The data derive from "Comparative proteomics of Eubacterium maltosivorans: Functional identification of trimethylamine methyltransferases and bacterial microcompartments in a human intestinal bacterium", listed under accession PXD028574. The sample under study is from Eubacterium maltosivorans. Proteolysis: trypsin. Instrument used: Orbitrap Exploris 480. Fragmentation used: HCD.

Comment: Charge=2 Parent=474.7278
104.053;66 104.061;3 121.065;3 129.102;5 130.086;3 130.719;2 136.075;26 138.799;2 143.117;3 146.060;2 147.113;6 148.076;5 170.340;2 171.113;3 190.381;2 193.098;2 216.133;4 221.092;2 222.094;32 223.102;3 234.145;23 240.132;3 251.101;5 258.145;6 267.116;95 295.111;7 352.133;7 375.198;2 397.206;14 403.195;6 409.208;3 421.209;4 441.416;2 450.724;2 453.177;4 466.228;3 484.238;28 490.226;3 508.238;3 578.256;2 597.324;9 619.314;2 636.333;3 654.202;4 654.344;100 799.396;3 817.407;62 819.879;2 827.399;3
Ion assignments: {"147.113": "y1+ +K", "234.145": "y2+ +S", "397.206": "y3+ +Y", "484.238": "y4+ +S", "597.324": "y5+ +L", "654.344": "y6+ +G", "817.407": "y7+ +Y", "409.208": "y7++", "295.111": "b2+ +MY", "352.133": "b3+ +G", "129.102": "y1-H2O+", "130.086": "y1-NH3+", "216.133": "y2-H2O+", "466.228": "y4-H2O+", "636.333": "y6-H2O+", "799.396": "y7-H2O+", "267.116": "a2+", "143.117": "internal GL-CO", "171.113": "internal GL", "193.098": "internal YG-CO", "221.092": "internal YG", "240.132": "internal GLS-H2O", "251.101": "internal SY", "258.145": "internal GLS", "421.209": "internal YGLS", "104.053": "imm. M", "136.075": "imm. Y"}
Call: MYGLSYSK
Estimated probability: 0.99
Calculated mass: 947.4423 Da | Precursor error: -1.3 ppm | Protein: Large ribosomal subunit protein bL20 (rplT, A0A4P9C512) | Residues: 71-78 | Species: Eubacterium maltosivorans | Measured neutral mass: 947.441 Da | Order not shown by the fragments: none